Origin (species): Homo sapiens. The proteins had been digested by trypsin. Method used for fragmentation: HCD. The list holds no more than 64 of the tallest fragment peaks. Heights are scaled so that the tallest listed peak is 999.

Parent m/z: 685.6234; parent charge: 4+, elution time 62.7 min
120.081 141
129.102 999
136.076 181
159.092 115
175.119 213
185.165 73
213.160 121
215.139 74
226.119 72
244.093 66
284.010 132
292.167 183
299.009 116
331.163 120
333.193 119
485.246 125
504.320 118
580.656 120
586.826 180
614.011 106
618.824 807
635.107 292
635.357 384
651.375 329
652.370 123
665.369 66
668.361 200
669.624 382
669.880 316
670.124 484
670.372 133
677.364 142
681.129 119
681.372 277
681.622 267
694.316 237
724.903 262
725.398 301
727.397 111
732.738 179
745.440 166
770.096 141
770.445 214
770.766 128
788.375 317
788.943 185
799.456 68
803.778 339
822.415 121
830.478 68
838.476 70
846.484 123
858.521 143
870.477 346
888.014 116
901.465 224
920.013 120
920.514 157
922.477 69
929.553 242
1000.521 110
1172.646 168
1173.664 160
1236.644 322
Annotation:
- y1+, 175.119
- y5+, 694.316
- y6+, 822.415
- y7++, 485.246
- y10+, 1236.644
- y10++, 618.824
- y11++, 668.361
- y12++, 724.903
- y13++, 788.943
- y14++, 870.477
- y14+++, 580.656
- y15++, 920.013
- y16+++, 651.375
- y19+++, 770.096
- y20+++, 803.778
- y21+++, 846.484
- y21++++, 635.107
- b3+, 331.163
- b7+, 788.375
- b8+, 901.465
- b9+, 1000.521
- y10-CH4SO+, 1172.646
- y10-CH4SO++, 586.826
- y14-CH4SO++, 838.476
- y15-CH4SO++, 888.014
- prec-CH4SO++++, 669.624
- prec-H2O++++, 681.129
- prec-NH3++++, 681.372
- int IV-CO, 185.165
- int IV, 213.160
- int TL, 215.139
- int QD, 244.093
- int YK, 292.167
- int IVYK, 504.320
- immonium F, 120.081
- immonium Y, 136.076
- y21++++ M+1, 635.357
- prec-CH4SO++++ M+1, 669.880
- prec-CH4SO++++ M+2, 670.124
- prec-CH4SO++++ M+3, 670.372
- prec-NH3++++ M+1, 681.622
- y12++ M+1, 725.398
- y15++ M+1, 920.514
Ranked matches:
1) SDKTLQDIVYKLVPGLFKDEM[+15.9949]KR	0.99
Error: -1.2 ppm | Share of listed intensity explained: 73% | Bonds covered: 14 of 22 | Neutral mass: 2738.464 Da | Residues whose order the peaks leave open: S1-D2, L5-D7, P14-L16, D19-K22